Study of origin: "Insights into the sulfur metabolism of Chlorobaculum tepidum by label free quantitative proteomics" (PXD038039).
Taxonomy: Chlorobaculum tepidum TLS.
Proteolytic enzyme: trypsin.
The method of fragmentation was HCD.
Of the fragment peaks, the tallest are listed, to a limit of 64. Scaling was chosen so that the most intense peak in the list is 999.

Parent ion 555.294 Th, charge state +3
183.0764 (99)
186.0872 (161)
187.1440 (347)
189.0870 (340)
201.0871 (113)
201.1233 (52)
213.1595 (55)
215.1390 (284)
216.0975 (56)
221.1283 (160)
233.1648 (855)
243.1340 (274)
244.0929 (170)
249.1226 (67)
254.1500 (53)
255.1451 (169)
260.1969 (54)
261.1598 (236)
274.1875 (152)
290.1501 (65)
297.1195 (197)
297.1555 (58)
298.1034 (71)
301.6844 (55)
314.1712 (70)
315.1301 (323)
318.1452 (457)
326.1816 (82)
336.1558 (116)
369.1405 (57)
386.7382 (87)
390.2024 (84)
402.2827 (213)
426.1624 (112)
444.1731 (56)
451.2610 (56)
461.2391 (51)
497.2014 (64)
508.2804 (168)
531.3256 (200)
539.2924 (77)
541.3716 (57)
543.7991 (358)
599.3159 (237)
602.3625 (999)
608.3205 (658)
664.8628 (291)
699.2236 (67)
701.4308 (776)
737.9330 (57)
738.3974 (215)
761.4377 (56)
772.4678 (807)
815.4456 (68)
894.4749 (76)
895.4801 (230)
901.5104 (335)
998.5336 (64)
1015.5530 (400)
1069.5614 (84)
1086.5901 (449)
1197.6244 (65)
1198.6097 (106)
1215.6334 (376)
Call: STFIEANEAVAEKVR (0.99)
PTMs: none | Formula: C72H118N20O25 | Theoretical neutral mass: 1662.8577 Da | Cleavages seen: 12 of 14 | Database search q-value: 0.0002 | Protein match: DNA-directed RNA polymerase subunit beta' (rpoC, Q8KG14) | Species: Chlorobaculum tepidum | Observed mass: 1662.860 Da | Residues whose order the peaks leave open: S1-T2, V14-R15
Matched peaks:
  602.36 y5+
  233.16 internal-FI-CO
  772.47 y7+
  701.43 y6+
  608.32 y11++
  318.15 b3-H2O+
  1086.59 y10+
  1015.55 y9+
  1215.63 y11+
  543.80 y10++
  189.09 b2+
  901.51 y8+
  315.13 internal-EAN
  664.86 y12++
  215.14 internal-IE-CO
  243.13 internal-IE
  599.32 y11-H2O++
  261.16 internal-FI
  738.40 y13++
  402.28 y3+
  531.33 y4+
  297.12 internal-EAN-H2O
  244.09 internal-NE
  508.28 y9++
  186.09 internal-AN
  221.13 internal-TF-CO
  274.19 y2+
  336.16 b3+
  201.09 internal-EA
  1198.61 y11-NH3+
  183.08 internal-EA-H2O
  386.74 y7++
  1069.56 y10-NH3+
  390.20 internal-FIE
  314.17 internal-IEA
  249.12 internal-TF
  1197.62 y11-H2O+
  998.53 y9-NH3+
  216.10 internal-NE-CO
  444.17 internal-EANE
  451.26 y8++
  301.68 y5++
  461.24 internal-FIEA